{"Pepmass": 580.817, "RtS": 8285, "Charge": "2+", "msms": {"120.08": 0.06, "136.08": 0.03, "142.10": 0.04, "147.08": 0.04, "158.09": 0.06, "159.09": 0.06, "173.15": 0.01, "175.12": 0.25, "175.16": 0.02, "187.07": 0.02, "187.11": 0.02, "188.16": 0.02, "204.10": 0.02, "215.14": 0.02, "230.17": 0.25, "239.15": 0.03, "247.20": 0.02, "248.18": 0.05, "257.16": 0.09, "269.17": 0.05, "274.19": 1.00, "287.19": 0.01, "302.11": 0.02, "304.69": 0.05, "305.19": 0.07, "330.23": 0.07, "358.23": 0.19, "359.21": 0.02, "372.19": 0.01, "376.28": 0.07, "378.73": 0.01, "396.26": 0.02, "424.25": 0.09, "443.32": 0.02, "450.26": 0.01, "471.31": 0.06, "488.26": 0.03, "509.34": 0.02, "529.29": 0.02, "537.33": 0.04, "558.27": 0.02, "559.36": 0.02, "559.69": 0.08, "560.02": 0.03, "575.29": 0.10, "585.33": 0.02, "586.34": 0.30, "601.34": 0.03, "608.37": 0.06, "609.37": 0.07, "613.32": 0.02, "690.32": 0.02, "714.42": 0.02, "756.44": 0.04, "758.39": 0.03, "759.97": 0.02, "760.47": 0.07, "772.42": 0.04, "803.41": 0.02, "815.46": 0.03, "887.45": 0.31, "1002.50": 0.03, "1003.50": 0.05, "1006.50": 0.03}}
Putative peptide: (+229.16)-QLDWDVR
Probability correct: 99%
Mods: a TMT 6/10/11-plex tag on the N-terminus
Calculated mass: 1159.6189 Da
Bond coverage: 6 of 6
Protein match: Ceramide synthase 6 (CERS6, Q6ZMG9)
Organism: Homo sapiens
Precursor neutral mass: 1159.619 Da
Order not shown by the fragments: none
Peak assignments: 175.12 (y1), 274.19 (y2), 575.29 (y4), 690.32 (y5), 803.41 (y6), 358.23 (b1), 471.31 (b2), 586.34 (b3), 772.42 (b4), 887.45 (b5), 158.09 (y1-NH3), 257.16 (y2-NH3), 372.19 (y3-NH3), 558.27 (y4-NH3), 330.23 (a1), 443.32 (a2), 302.11 (internal DW), 159.09 (Imm-W), 230.17 (tag ion)

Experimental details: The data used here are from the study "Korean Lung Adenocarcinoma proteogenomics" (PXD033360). The sample originates from Homo sapiens. Recorded for this sample: material: lung tissue; clinical group: never-smoker lung adenocarcinoma without EGFR or ALK alteration; extract: tryptic peptides, high-pH reversed-phase fraction, global proteome; fraction: 12. Digestion was done with trypsin. Note that the data were acquired on Q Exactive with HCD fragmentation.